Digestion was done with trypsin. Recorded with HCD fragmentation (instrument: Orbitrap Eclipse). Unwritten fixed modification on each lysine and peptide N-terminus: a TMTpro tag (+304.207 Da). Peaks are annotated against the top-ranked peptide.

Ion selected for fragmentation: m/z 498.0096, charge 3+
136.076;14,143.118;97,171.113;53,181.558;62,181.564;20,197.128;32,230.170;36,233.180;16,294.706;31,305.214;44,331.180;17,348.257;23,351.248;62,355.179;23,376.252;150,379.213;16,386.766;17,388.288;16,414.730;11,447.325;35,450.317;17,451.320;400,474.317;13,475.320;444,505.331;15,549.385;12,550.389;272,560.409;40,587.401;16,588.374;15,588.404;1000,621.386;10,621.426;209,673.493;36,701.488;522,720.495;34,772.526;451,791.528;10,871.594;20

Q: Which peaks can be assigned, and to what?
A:
y1 451.32
y2 550.39
y3 621.43
y4 720.50
y5 791.53
b1 376.25
b2 475.32
b3 588.40
b4 701.49
b5 772.53
b6 871.59
a1 348.26
a2 447.33
a3 560.41
a4 673.49
internal AV-CO 143.12
internal AV 171.11
cleaved tag 305.21

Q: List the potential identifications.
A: AVLLAVAVK 0.99

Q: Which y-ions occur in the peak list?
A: y1, y2, y3, y4 and y5.

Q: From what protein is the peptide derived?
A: Proteasome assembly chaperone 3 (PSMG3, Q9BT73), residues 94 to 102.

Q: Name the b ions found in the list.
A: b1, b2, b3, b4, b5 and b6.

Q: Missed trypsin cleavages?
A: No site was missed.